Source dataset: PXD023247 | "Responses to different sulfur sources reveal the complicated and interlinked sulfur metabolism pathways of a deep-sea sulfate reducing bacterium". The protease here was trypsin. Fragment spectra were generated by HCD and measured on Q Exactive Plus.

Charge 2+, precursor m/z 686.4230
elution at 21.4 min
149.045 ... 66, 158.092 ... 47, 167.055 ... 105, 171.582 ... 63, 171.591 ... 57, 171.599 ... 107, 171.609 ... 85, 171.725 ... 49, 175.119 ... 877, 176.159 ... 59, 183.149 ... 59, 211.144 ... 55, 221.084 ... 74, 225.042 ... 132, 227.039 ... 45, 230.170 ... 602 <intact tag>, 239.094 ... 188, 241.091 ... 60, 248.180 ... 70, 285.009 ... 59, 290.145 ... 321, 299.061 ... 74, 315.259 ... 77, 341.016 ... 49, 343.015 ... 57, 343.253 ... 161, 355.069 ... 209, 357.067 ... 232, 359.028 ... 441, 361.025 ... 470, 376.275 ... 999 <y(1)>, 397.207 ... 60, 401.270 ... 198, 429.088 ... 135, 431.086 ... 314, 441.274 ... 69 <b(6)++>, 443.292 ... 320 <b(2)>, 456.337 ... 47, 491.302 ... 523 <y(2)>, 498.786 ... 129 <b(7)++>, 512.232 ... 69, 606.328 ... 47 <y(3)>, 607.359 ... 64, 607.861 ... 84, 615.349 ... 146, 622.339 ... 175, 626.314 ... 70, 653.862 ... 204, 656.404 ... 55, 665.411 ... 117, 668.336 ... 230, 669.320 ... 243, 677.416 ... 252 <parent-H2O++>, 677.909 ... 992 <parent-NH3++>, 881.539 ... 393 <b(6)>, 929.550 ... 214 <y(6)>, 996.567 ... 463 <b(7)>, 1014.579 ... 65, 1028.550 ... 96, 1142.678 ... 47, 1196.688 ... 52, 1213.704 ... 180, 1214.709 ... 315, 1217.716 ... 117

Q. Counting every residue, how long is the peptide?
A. A total of 8 residues.

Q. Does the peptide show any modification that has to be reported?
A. Yes, as follows: a TMT 6/10/11-plex tag on the N-terminus and a TMT 6/10/11-plex tag on K8.

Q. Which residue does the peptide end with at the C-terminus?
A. That is lysine (K).

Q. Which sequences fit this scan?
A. (tmt)-GRPLLDDK(tmt) [fairly confident]

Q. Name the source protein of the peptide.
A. Thioredoxin domain-containing protein (E8L03_17265, A0ABX6NIV0), residues 417 to 424.

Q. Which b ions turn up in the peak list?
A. b2, b6 and b7.

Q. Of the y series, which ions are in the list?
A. y1, y2, y3 and y6.